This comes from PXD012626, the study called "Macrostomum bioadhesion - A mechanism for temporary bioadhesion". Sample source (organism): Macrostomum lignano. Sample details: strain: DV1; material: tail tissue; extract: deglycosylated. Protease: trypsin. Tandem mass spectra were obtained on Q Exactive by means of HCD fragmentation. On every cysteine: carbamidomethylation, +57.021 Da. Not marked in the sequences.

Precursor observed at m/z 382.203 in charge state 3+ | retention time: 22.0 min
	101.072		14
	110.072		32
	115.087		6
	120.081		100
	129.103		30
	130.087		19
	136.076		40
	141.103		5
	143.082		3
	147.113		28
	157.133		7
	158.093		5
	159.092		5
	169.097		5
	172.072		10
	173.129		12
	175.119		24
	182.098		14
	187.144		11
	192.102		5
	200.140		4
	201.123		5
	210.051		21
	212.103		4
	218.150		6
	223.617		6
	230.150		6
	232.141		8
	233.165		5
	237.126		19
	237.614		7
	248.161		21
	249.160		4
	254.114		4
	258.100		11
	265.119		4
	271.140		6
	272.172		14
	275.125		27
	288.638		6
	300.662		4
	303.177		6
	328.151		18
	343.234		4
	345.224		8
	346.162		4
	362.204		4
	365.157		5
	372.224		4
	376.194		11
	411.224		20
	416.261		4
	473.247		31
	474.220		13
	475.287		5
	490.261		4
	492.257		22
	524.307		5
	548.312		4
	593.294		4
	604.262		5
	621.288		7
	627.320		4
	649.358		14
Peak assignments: {"147.113": "y1", "248.161": "y2", "411.224": "y3", "524.307": "y4", "275.125": "b2", "346.162": "b3", "474.220": "b4", "237.614": "b4²⁺", "621.288": "b5", "129.103": "y1-H2O", "130.087": "y1-NH3", "230.150": "y2-H2O", "328.151": "b3-H2O", "604.262": "b5-NH3", "593.294": "a5", "376.194": "precursor-H2O³⁺", "265.119": "int(YT)", "101.072": "immonium Q", "110.072": "immonium H", "120.081": "immonium F", "136.076": "immonium Y"}
Plausible peptides:
1. HHAQFIYTK (0.99)
Monoisotopic mass: 1143.5825 Da | Intensity explained: 54% | Backbone bonds with an ion: 7 of 8 | Observed mass: 1143.587 Da | Residues the ladder does not order: none